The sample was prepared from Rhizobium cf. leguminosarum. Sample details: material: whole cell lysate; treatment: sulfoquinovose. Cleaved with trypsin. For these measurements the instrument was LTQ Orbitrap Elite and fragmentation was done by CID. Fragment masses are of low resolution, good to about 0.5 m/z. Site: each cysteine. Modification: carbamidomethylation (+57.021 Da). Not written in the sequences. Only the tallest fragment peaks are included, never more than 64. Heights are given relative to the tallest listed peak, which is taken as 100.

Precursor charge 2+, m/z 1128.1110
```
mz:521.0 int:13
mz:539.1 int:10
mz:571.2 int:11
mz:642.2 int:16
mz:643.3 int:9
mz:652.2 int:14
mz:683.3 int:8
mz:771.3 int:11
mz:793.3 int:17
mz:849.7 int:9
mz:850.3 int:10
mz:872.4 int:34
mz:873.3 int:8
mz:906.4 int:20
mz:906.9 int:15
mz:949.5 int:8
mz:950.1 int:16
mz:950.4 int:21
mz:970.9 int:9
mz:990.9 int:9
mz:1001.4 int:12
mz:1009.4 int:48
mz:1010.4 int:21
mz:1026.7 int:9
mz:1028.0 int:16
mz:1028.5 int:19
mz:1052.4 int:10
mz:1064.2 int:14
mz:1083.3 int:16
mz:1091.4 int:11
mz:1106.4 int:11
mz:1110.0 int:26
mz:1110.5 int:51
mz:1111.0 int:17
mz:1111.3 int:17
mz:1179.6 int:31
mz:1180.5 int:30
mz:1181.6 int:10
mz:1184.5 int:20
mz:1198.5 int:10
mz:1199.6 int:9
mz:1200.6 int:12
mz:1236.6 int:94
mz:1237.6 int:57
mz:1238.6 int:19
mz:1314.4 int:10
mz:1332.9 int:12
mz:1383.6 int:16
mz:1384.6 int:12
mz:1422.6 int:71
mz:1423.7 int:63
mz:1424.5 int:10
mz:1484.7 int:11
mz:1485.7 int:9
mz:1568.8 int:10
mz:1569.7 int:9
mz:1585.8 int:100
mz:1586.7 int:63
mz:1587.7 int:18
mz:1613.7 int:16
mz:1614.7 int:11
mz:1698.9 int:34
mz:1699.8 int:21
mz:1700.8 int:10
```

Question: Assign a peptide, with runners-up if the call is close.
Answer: EAGVSIIYWGGLHTEAGLIIR
Confidence: 0.99

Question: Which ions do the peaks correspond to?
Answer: 571.2 y5 | 771.3 y7 | 872.4 y8 | 1009.4 y9 | 1179.6 y11 | 1236.6 y12 | 1422.6 y13 | 1585.8 y14 | 793.3 y14²⁺ | 1698.9 y15 | 906.4 y16²⁺ | 950.1 y17²⁺ | 1028.0 y19²⁺ | 1383.6 b13 | 1484.7 b14 | 1613.7 b15 | 539.1 b6-H2O | 652.2 b7-H2O | 1001.4 b9-H2O | 642.2 y6 or a7 | 873.3 y8 M+1 | 1010.4 y9 M+1 | 1237.6 y12 M+1 | 1384.6 b13 M+1 | 1423.7 y13 M+1 | 1485.7 b14 M+1 | 1586.7 y14 M+1 | 1614.7 b15 M+1 | 1699.8 y15 M+1

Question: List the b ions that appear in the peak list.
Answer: b13, b14 and b15.